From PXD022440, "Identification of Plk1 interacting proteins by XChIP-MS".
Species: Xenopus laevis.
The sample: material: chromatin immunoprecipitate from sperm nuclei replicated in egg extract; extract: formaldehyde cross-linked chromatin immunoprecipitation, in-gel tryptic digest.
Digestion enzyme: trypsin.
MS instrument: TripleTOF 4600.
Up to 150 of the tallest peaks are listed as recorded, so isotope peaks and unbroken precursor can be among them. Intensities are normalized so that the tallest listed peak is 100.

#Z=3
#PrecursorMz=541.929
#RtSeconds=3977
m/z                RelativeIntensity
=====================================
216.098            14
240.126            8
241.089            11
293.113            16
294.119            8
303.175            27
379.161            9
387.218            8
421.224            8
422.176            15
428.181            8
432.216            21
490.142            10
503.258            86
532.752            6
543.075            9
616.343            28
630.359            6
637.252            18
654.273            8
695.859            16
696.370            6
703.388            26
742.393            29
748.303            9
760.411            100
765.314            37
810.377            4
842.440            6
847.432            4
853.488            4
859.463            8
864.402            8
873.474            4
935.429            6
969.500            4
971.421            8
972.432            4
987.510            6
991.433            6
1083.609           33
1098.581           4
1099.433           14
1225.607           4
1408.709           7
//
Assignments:
303.175 → y2
432.216 → y3
503.258 → y4
616.343 → y5
859.463 → y8
987.510 → y9
216.098 → b2
379.161 → b3
637.252 → b5
765.314 → b6
742.393 → y7-H2O
842.440 → y8-NH3
421.224 → y8-H2O 2+
969.500 → y9-H2O
293.113 → internal-YE
294.119 → internal-YE 13C
Rank 1: SQYEEQVGSLAEQR
Est. probability: 99%
Lower-ranked matches: -
PTMs: none; Calculated mass: 1622.7536 Da; Intensity explained: 48%; Bonds covered: 8 of 13; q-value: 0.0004; Organism: Xenopus laevis; Precursor neutral mass: 1622.765 Da; Order not shown by the fragments: S1-Q2, V7-S9, Q13-R14